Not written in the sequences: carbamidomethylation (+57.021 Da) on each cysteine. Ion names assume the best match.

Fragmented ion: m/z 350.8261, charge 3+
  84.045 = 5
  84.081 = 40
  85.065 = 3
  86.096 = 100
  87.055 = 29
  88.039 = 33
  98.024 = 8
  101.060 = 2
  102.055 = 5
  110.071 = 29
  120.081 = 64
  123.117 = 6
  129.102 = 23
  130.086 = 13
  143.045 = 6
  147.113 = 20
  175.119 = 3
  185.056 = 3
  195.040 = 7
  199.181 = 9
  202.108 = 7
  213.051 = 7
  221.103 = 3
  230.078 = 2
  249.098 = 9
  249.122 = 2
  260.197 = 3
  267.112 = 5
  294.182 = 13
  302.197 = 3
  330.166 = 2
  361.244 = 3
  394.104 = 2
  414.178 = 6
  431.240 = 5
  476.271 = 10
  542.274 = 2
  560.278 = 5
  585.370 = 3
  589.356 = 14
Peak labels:
y1 +K: 147.113
y2 +F: 294.182
y3 +H: 431.240
y4 +E: 560.278
b2 +ND: 230.078
y1-H2O: 129.102
y1-NH3: 130.086
y4-H2O: 542.274
b2-NH3: 213.051
a1: 87.055
FEH internal: 414.178
imm. E-H2O: 84.045
imm. K-NH3: 84.081
imm. D: 88.039
imm. E: 102.055
imm. H: 110.071
imm. F: 120.081
Likeliest peptide: NDNFEHFK [0.99]
Mods: none | Theoretical neutral mass: 1049.4567 Da | Mass error: -0.2 ppm | Bond coverage: 5 of 7 | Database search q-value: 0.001 | Neutral mass: 1049.456 Da | Residues the ladder does not order: N1-D2, N3-F4

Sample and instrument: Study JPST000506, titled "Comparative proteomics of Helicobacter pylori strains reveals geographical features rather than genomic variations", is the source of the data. The sample: organism: Helicobacter pylori. Enzyme: trypsin.